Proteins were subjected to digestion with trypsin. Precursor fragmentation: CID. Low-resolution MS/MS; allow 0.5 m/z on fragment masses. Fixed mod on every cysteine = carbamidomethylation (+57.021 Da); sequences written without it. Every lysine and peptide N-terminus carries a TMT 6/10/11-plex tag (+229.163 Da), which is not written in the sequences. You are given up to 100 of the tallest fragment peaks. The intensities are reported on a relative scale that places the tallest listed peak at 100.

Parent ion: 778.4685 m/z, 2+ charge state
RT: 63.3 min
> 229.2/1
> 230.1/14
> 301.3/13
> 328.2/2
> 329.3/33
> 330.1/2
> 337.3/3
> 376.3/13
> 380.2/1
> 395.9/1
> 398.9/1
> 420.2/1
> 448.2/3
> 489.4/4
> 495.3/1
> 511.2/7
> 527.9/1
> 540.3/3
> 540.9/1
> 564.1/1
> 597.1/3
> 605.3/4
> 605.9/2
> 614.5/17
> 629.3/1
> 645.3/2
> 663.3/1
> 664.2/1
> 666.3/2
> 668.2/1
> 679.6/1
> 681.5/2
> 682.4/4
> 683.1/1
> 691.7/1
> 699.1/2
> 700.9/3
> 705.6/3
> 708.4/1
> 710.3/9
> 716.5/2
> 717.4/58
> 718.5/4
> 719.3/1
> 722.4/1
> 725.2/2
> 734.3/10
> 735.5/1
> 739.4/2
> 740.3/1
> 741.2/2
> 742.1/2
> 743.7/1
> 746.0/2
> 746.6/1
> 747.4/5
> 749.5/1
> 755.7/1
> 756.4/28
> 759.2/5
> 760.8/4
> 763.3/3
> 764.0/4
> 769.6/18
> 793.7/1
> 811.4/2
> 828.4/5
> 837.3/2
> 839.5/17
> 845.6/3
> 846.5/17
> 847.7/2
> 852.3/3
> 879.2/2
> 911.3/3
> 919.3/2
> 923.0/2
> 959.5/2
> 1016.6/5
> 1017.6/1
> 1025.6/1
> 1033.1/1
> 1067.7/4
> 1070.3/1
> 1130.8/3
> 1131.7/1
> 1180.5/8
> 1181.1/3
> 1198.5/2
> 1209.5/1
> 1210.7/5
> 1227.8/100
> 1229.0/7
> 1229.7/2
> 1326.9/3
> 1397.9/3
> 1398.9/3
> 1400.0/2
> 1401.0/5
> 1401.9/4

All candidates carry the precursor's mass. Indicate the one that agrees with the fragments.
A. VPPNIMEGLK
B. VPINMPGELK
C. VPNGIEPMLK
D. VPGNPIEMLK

Option: C; peptide: VPNGIEPMLK. Matches (b and y ions) = 9 for A, 9 for B, 16 for C and 11 for D.

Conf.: 0.99
Peak assignments: 376.3: y1 +K | 489.4: y2 +L | 717.4: y4 +PM | 846.5: y5 +E | 959.5: y6 +I | 1016.6: y7 +G | 1130.8: y8 +N | 1227.8: y9 +P | 614.5: y9^2 | 329.3: b1 +V | 540.3: b3 +PN | 710.3: b5 +GI | 839.5: b6 +E | 1067.7: b8 +PM | 1180.5: b9 +L | 1210.7: y9-17 | 301.3: a1 | 682.4: a5 | 769.6: precursor-18^2 | 718.5: y4 M+1 | 847.7: y5 M+1 | 1017.6: y7 M+1 | 1131.7: y8 M+1 | 1229.0: y9 M+1